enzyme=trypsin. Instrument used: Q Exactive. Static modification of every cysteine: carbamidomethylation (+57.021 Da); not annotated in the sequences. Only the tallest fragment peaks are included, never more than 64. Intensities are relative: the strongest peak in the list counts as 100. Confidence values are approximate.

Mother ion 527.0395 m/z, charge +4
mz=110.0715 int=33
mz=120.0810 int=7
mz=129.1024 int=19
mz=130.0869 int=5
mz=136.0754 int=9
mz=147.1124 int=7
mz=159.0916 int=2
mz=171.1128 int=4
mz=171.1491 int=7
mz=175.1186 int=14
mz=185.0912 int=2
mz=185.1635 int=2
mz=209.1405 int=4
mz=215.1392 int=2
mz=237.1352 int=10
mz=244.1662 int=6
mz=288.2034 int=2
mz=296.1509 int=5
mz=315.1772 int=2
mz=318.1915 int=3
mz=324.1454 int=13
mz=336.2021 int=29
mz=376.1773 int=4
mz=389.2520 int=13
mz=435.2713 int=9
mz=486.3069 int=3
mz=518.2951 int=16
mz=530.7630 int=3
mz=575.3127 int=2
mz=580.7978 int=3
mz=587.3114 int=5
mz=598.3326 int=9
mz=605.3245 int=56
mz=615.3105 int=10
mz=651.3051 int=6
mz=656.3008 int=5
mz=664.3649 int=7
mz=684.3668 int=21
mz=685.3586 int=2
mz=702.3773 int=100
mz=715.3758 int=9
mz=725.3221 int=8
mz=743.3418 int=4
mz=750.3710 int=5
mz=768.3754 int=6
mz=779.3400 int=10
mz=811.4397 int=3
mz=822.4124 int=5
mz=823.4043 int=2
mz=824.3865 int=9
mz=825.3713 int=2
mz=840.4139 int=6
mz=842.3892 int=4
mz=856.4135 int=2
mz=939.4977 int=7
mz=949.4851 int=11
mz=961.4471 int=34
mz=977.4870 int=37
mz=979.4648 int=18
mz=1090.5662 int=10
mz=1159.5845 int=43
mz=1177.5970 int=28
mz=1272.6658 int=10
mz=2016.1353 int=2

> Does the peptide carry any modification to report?
No, nothing to report.

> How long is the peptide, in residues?
Number of residues: 20.

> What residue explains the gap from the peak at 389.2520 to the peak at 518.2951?
Gap of 129.0431 observed, consistent with residue mass 129.0426 for glutamate (E).

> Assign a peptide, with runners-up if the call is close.
1) VVHVSSSSGHLSLIPSETLR | 99%

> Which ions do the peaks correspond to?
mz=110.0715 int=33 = immonium H
mz=120.0810 int=7 = ?
mz=129.1024 int=19 = ?
mz=130.0869 int=5 = ?
mz=136.0754 int=9 = ?
mz=147.1124 int=7 = ?
mz=159.0916 int=2 = ?
mz=171.1128 int=4 = ?
mz=171.1491 int=7 = a(2)+
mz=175.1186 int=14 = y(1)+
mz=185.0912 int=2 = int PS
mz=185.1635 int=2 = ?
mz=209.1405 int=4 = int VH-CO
mz=215.1392 int=2 = int TL
mz=237.1352 int=10 = int VH
mz=244.1662 int=6 = ?
mz=288.2034 int=2 = y(2)+
mz=296.1509 int=5 = ?
mz=315.1772 int=2 = ?
mz=318.1915 int=3 = b(3)-H2O+
mz=324.1454 int=13 = ?
mz=336.2021 int=29 = b(3)+
mz=376.1773 int=4 = ?
mz=389.2520 int=13 = y(3)+
mz=435.2713 int=9 = b(4)+
mz=486.3069 int=3 = ?
mz=518.2951 int=16 = y(4)+
mz=530.7630 int=3 = ?
mz=575.3127 int=2 = ?
mz=580.7978 int=3 = ?
mz=587.3114 int=5 = y(5)-H2O+
mz=598.3326 int=9 = ?
mz=605.3245 int=56 = y(5)+
mz=615.3105 int=10 = ?
mz=651.3051 int=6 = ?
mz=656.3008 int=5 = ?
mz=664.3649 int=7 = ?
mz=684.3668 int=21 = y(6)-H2O+
mz=685.3586 int=2 = y(6)-NH3+
mz=702.3773 int=100 = y(6)+
mz=715.3758 int=9 = ?
mz=725.3221 int=8 = ?
mz=743.3418 int=4 = ?
mz=750.3710 int=5 = ?
mz=768.3754 int=6 = ?
mz=779.3400 int=10 = ?
mz=811.4397 int=3 = ?
mz=822.4124 int=5 = b(9)-H2O+
mz=823.4043 int=2 = ?
mz=824.3865 int=9 = ?
mz=825.3713 int=2 = ?
mz=840.4139 int=6 = b(9)+
mz=842.3892 int=4 = ?
mz=856.4135 int=2 = ?
mz=939.4977 int=7 = ?
mz=949.4851 int=11 = a(10)+
mz=961.4471 int=34 = ?
mz=977.4870 int=37 = b(10)+
mz=979.4648 int=18 = ?
mz=1090.5662 int=10 = b(11)+
mz=1159.5845 int=43 = b(12)-H2O+
mz=1177.5970 int=28 = b(12)+
mz=1272.6658 int=10 = b(13)-H2O+
mz=2016.1353 int=2 = ?

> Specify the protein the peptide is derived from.
carbonyl reductase (NADPH) (LOC551072, A0A7M7GWA9), residues 132 to 151.

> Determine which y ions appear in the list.
y1, y2, y3, y4, y5 and y6.

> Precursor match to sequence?
Using the theoretical m/z of 527.0392, one obtains an error of +0.6 ppm.

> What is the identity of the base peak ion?
That peak, m/z 702.3773, is y(6)+: the last 6 residues (PSETLR), charge 1+.